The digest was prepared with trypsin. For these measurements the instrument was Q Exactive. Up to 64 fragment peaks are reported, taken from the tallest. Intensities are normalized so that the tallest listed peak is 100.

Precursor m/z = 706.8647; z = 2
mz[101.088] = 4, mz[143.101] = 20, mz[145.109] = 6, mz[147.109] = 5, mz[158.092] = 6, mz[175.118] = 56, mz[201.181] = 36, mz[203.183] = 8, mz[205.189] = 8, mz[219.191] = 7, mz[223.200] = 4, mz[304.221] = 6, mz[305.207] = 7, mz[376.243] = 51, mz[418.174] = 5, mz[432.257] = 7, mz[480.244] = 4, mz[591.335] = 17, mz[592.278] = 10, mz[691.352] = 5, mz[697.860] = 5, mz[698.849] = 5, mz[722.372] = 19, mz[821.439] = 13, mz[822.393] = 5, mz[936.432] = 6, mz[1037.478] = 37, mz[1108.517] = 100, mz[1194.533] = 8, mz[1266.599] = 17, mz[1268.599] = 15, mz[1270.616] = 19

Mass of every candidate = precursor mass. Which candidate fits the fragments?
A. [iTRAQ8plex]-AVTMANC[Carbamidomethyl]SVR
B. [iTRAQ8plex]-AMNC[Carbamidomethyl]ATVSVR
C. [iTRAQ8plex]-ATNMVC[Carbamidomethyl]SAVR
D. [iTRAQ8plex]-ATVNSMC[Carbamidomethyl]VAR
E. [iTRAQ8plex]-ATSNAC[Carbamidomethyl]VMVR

C, sequence [iTRAQ8plex]-ATNMVC[Carbamidomethyl]SAVR.

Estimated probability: 99%
Matched peaks:
158.09  y1-NH3
175.12  y1
376.24  b1
418.17  int(VC[Carbamidomethyl]SA)
432.26  y4
591.34  b3
592.28  y5
691.35  y6
697.86  precursor-H2O(2+)
722.37  b4
821.44  b5
822.39  y7
936.43  y8
1037.48  y9